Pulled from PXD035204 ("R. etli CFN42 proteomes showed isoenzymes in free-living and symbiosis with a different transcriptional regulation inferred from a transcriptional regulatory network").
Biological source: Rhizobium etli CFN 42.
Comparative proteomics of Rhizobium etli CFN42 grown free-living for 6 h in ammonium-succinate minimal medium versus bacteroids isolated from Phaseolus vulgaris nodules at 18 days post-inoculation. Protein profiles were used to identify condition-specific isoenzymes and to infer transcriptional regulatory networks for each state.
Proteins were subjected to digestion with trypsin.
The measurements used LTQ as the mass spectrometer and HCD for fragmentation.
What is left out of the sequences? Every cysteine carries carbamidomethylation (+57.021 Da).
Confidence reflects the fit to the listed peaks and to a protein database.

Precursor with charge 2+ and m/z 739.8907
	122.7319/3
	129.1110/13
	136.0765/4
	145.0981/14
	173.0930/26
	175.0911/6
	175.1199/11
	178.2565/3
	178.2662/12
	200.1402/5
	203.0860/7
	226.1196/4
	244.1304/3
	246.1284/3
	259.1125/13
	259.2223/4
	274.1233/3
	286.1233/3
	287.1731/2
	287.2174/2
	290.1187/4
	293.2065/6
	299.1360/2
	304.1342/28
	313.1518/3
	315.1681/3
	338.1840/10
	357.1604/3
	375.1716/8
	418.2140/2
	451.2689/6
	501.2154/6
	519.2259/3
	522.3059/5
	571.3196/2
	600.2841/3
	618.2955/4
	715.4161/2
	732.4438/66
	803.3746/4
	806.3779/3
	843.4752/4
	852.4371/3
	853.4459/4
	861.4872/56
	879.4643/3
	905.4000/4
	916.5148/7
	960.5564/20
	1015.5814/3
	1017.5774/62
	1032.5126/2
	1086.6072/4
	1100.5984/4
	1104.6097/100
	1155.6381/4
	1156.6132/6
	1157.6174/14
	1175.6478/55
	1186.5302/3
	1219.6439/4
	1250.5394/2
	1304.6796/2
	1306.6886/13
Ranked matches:
1) TAMASGVEPLAIYR, almost certain, 99%
Modified residues: none
Formula: C65H107N17O20S
Intensity explained: 79%
Backbone bonds with an ion: 11 of 13
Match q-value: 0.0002
Protein: Adenine deaminase 1 (ade1, Q2K5M6)
Measured neutral mass: 1477.767 Da
Order not fixed by the main ion series: T1-A2, P9-L10
Fragment matches: 175.1199 is y_1, 338.1840 is y_2, 451.2689 is y_3, 522.3059 is y_4, 732.4438 is y_6, 861.4872 is y_7, 960.5564 is y_8, 1017.5774 is y_9, 1104.6097 is y_10, 1175.6478 is y_11, 1306.6886 is y_12, 173.0930 is b_2, 304.1342 is b_3, 375.1716 is b_4, 519.2259 is b_6, 618.2955 is b_7, 715.4161 is y_6-NH3, 843.4752 is y_7-H2O, 1086.6072 is y_10-H2O, 286.1233 is b_3-H2O, 357.1604 is b_4-H2O, 501.2154 is b_6-H2O, 600.2841 is b_7-H2O, 145.0981 is a_2, 175.0911 is AM-CO internal, 203.0860 is AM internal, 226.1196 is SGV-H2O internal, 244.1304 is SGV internal, 274.1233 is AMA internal, 290.1187 is MAS internal, 315.1681 is ASGV internal, 136.0765 is Imm-Y